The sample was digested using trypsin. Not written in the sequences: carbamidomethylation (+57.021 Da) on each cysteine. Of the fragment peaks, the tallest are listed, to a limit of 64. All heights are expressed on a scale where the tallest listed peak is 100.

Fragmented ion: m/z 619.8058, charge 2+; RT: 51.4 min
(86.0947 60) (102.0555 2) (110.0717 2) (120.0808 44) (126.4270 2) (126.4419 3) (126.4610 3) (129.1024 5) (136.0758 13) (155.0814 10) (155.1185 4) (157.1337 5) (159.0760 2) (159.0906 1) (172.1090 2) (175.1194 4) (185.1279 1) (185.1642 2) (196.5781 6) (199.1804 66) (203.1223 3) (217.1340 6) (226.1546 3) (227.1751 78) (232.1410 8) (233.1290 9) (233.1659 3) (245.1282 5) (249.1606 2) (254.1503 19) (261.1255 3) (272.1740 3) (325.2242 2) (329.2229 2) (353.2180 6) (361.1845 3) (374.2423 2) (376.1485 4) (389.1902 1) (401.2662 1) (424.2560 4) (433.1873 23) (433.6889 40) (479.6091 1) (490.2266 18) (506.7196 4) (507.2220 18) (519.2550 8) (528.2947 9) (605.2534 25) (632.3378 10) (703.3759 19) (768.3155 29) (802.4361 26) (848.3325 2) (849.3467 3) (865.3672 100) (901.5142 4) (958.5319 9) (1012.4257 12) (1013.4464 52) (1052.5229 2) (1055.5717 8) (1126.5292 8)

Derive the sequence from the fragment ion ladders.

The neutral mass is 1237.597 Da for the 2+ precursor at m/z 619.8058.

Start at 19.018 (water plus a proton) and follow the y series from the C-terminus:
y1 175.1194: +156.1016 = R
y2 232.1410: +57.0216 = G
y3 361.1845: +129.0435 = E
y4 490.2266: +129.0421 = E
y5 605.2534: +115.0268 = D
y6 768.3155: +163.0621 = Y
y7 865.3672: +97.0517 = P
y8 1012.4257: +147.0585 = F
Step from the final y ion to the whole peptide (MH+): 226.18 = possibly L/I + L/I

Here is the b series, read from the N-terminus and starting from a proton (1.007):
b2 227.1751: +226.1678 = possibly L/I + L/I
b3 374.2423: +147.0672 = F

What the steps support is (226.1678 Da)FPYDEEGR; they leave the rest open.

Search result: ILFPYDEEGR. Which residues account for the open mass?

IL weighs 226.168, for the gap of 226.1678.
Its calculated mass is 1237.598 Da, and the precursor gives 1237.597.

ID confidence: 99%
Fragment ions:
m/z 86.0947: imm. L/I
m/z 102.0555: imm. E
m/z 120.0808: imm. F
m/z 136.0758: imm. Y
m/z 175.1194: y1
m/z 199.1804: a2
m/z 217.1340: internal FP-CO
m/z 227.1751: b2
m/z 232.1410: y2
m/z 233.1290: internal PY-CO
m/z 245.1282: internal FP
m/z 261.1255: internal PY
m/z 361.1845: y3
m/z 374.2423: b3
m/z 376.1485: y6-NH3^2
m/z 433.1873: y7^2
m/z 490.2266: y4
m/z 506.7196: y8^2
m/z 605.2534: y5
m/z 768.3155: y6
m/z 848.3325: y7-NH3
m/z 865.3672: y7
m/z 1012.4257: y8